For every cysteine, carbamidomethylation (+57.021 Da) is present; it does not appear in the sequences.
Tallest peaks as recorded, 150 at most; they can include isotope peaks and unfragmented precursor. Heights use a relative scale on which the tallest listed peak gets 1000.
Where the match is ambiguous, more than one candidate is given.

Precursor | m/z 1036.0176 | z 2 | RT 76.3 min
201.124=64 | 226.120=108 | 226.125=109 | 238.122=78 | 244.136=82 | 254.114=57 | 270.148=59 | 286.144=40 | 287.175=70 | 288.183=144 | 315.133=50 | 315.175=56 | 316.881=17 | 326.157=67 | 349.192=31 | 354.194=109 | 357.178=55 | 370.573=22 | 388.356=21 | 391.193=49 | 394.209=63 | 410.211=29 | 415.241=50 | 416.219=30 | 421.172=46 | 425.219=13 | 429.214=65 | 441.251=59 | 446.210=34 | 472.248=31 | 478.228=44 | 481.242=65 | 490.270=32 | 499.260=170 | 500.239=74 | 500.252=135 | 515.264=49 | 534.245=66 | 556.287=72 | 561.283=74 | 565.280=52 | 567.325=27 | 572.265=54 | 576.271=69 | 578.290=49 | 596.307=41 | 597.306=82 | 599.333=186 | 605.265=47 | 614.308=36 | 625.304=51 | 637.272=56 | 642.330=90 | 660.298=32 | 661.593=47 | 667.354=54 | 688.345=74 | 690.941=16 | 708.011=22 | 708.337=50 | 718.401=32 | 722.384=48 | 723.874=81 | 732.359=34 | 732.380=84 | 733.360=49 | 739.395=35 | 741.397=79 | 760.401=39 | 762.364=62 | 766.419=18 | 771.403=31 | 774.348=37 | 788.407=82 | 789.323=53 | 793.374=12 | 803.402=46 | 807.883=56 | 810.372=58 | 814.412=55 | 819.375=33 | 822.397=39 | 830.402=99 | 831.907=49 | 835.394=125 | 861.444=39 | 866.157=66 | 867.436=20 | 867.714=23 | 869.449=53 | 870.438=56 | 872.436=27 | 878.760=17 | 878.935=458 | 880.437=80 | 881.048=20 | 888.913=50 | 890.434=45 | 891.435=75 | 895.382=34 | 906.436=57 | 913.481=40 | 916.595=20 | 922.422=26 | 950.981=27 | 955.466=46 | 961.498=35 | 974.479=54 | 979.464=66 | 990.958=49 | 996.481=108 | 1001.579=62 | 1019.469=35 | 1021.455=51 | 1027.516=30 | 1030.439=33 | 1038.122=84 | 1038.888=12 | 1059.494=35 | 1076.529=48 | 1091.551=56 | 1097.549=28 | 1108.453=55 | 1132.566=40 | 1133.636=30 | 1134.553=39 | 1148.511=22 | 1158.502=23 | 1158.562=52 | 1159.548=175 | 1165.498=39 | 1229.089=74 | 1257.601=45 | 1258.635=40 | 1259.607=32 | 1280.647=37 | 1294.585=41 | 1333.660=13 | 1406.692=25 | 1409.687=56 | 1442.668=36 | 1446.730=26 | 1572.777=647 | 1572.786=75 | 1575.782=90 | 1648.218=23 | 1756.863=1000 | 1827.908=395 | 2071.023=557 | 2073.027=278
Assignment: ATAAPSPAFVYQELFEMAK, probability 0.99
PTMs: none; Error: +3.6 ppm; Intensity explained: 42%; Bonds covered: 14 of 18; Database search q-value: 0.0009; Precursor neutral mass: 2070.021 Da; Termini: one end was not made by the enzyme
Annotation: y15 1756.863; y13 1572.777; precursor 2071.023; y15++ 878.935; y16 1827.908; b6 499.260; internal PSPAF 500.252; b3-H2O 226.120; y14++ 830.402; b15-H2O 1575.782; b6-H2O 481.242; y2-NH3 201.124; b5-H2O 394.209; y15-NH3++ 870.438; b9 814.412; b8 667.354; y9 1158.562; y5 625.304; b7-H2O 578.290; b11 1076.529; internal YQE 421.172; y10 1257.601; y4 478.228; b7 596.307; b10 913.481; y3 349.192; precursor-NH3++ 1027.516; internal FVY 410.211; b14 1446.730; y7 867.436; b13 1333.660

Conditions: The analysed material came from Chlamydomonas reinhardtii. Sample details: material: purified mitochondria; extract: immunoprecipitation eluate. The proteins were cleaved with trypsin. Mass spectrometer: Q Exactive.